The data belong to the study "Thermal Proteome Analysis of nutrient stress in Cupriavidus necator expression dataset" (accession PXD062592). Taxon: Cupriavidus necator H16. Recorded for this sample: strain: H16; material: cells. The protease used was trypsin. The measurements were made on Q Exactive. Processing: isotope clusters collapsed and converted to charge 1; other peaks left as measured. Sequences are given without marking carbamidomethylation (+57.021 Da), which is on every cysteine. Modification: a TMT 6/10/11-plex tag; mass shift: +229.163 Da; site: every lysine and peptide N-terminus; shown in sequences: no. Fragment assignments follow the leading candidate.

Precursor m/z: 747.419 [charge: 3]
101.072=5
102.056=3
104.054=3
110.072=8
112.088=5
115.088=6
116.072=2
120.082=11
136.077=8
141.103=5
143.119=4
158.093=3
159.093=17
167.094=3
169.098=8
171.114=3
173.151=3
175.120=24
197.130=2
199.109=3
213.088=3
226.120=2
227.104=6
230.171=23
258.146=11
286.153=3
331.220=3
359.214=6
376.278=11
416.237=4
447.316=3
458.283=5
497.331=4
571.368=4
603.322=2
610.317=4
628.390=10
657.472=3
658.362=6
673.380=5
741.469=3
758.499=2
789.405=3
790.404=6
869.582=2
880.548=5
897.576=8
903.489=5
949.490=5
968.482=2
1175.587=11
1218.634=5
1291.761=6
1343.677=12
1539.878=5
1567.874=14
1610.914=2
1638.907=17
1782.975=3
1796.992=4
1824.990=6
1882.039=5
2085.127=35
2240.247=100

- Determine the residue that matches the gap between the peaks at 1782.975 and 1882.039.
  A residue mass of 99.068, that of valine (V), matches the observed gap of 99.064.

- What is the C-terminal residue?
  It is arginine (R).

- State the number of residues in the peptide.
  Its length is 17 residues.

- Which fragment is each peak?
  175.12 -> y1 +R, 673.38 -> y5, 949.49 -> y7 +FE, 1175.59 -> y9 +PE, 1343.68 -> y11 +PA, 1782.98 -> y15, 1882.04 -> y16 +V, 359.21 -> b1 +E, 458.28 -> b2 +V, 571.37 -> b3 +L, 628.39 -> b4 +G, 741.47 -> b5 +L, 897.58 -> b6 +R, 1291.76 -> b10, 1567.87 -> b12 +FE, 1638.91 -> b13 +A, 1824.99 -> b14 +W, 158.09 -> y1-NH3, 286.15 -> y2-NH3, 880.55 -> b6-NH3, 331.22 -> a1, 869.58 -> a6, 1539.88 -> a12, 1610.91 -> a13, 1796.99 -> a14, 2240.25 -> prec, 101.07 -> Imm-Q, 102.06 -> Imm-E, 112.09 -> Imm-R-NH3, 120.08 -> Imm-F, 159.09 -> Imm-W, 230.17 -> tag ion

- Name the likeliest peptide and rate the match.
  EVLGLRPAPEFEAWLQR
Reliability: very high, 99%

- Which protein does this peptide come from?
  Ethanolamine ammonia-lyase large subunit (eutB, Q0K522), residues 418 to 434.